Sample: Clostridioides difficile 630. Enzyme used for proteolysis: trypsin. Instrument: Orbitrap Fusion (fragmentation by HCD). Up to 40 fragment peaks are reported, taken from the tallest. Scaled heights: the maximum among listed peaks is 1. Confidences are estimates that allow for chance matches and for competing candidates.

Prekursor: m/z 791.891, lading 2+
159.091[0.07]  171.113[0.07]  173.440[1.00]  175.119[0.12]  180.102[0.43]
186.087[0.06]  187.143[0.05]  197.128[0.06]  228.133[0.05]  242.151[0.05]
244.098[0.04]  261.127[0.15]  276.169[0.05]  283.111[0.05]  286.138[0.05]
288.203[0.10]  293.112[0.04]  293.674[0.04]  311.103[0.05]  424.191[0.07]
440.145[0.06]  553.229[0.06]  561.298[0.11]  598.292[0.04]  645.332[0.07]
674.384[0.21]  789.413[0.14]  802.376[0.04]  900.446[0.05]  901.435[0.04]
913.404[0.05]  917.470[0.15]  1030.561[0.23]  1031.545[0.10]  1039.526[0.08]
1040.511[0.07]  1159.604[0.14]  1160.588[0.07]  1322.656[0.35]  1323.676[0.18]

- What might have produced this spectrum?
  IM(ox)YELQDISGEIR, 99%

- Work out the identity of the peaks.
    1322.656 y11
  1030.561 y9
  674.384 y6
  917.470 y8
  261.127 b2
  789.413 y7
  1159.604 y10
  175.119 y1
  561.298 y5
  288.203 y2
  424.191 b3
  440.145 internal M(ox)YE
  553.229 b4
  197.128 b2-CH4SO
  900.446 y8-NH3